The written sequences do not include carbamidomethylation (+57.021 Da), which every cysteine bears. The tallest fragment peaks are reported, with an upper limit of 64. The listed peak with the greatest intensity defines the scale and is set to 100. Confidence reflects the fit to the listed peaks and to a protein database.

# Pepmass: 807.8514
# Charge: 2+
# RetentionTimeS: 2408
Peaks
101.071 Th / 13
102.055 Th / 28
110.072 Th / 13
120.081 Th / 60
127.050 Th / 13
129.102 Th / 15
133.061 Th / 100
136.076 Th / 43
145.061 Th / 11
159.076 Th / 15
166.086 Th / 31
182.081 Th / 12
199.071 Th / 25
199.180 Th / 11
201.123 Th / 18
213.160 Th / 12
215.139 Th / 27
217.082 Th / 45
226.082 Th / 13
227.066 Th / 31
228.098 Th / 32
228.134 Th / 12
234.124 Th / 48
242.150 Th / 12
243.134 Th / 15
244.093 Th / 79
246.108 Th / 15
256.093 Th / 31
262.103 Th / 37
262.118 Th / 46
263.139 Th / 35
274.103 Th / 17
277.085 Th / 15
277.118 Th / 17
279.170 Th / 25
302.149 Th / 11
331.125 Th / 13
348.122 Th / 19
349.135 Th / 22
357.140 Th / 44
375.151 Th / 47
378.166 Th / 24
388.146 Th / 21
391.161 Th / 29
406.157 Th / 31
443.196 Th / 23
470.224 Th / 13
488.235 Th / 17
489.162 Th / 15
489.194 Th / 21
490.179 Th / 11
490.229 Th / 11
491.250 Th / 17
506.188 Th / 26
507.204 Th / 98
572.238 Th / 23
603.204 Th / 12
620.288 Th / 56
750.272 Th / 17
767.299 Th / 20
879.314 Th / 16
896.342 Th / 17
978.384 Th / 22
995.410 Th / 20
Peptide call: NFEDNFEVITGSEN
How sure: 99%
Modifications: none
Theoretical neutral mass: 1613.6845 Da
Precursor mass error: +2.3 ppm
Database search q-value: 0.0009
Fragment assignments: y(1)+ = 133.061 | y(5)+ = 507.204 | y(2)-H2O+ = 244.093 | Imm-F = 120.081 | y(6)+ = 620.288 | a(2)+ = 234.124 | int(TGSE) = 375.151 | b(2)+ = 262.118 | int(SE) = 217.082 | y(2)+ = 262.103 | int(TGS-H2O) = 228.098 | int(GSE-H2O) = 256.093 | y(4)+ = 406.157 | b(3)+ = 391.161 | Imm-E = 102.055 | int(IT) = 215.139 | b(4)+ = 506.188 | int(SE-H2O) = 199.071 | y(3)+ = 349.135 | b(8)-NH3+ = 978.384 | y(5)-H2O+ = 489.194 | y(4)-H2O+ = 388.146 | b(6)+ = 767.299 | b(8)+ = 995.410 | b(6)-NH3+ = 750.272 | int(GSE) = 274.103 | b(7)+ = 896.342 | int(FE) = 277.118 | b(7)-NH3+ = 879.314 | int(TGS) = 246.108 | int(TG) = 159.076 | b(4)-NH3+ = 489.162 | int(GS-H2O) = 127.050 | y(3)-H2O+ = 331.125 | int(VI) = 213.160 | b(5)-NH3+ = 603.204 | y(5)-NH3+ = 490.179 | int(NFEV) = 490.229 | int(GS) = 145.061

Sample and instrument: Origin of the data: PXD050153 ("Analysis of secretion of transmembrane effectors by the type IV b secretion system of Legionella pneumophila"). The sample was prepared from Legionella pneumophila. enzyme=trypsin. Data were collected with HCD fragmentation on Q Exactive.